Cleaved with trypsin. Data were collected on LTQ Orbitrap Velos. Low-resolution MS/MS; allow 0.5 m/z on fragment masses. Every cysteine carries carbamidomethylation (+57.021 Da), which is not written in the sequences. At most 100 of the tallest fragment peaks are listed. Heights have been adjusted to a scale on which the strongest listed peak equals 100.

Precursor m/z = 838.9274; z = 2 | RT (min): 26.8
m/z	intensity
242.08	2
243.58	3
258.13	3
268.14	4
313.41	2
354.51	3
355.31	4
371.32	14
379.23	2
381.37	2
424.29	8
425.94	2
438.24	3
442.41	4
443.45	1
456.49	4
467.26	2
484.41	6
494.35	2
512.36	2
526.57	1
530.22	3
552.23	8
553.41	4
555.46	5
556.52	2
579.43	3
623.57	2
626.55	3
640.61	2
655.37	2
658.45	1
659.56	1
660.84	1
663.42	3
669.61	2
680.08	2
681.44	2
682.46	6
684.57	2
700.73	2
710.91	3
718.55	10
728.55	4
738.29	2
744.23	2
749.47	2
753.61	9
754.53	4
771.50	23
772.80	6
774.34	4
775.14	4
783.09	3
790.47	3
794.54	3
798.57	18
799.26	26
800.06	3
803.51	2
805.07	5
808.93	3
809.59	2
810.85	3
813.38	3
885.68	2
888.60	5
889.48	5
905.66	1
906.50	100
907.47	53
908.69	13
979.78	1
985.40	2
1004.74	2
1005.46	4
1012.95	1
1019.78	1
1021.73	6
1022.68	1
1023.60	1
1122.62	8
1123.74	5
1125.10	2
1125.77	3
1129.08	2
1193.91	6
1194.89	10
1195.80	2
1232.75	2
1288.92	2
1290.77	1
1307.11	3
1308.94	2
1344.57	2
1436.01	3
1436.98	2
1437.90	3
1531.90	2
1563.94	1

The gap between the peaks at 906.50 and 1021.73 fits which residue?
The interval measures 115.23 and matches aspartate (D), residue mass 115.03.

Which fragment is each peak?
b3 371.32; y3 424.29; b4 484.41; y4 552.23; y4 iso1 553.41; b5 555.46; b5 iso1 556.52; y5-H2O 663.42; y5 681.44; y13++ 718.55; b7-H2O 753.61; b7 771.50; y7 809.59; y8-H2O 888.60; y8 906.50; y8 iso1 907.47; y9 1021.73; y9 iso1 1022.68; y10 1122.62; y10 iso1 1123.74; b11 1125.77

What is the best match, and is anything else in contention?
IQEIATDPGAEKNYK, very high, 99%

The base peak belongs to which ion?
The ion y8 gives the peak at m/z 906.50; it corresponds to the last 8 residues (PGAEKNYK), charge 1+.

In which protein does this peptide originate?
Mucin-5B (MUC5B, Q98UI9), residues 941 to 955 (not unique: other genes encoding it, 1).

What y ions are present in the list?
y3, y4, y5, y7, y8, y9, y10 and y13.

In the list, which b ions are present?
b3, b4, b5, b7 and b11.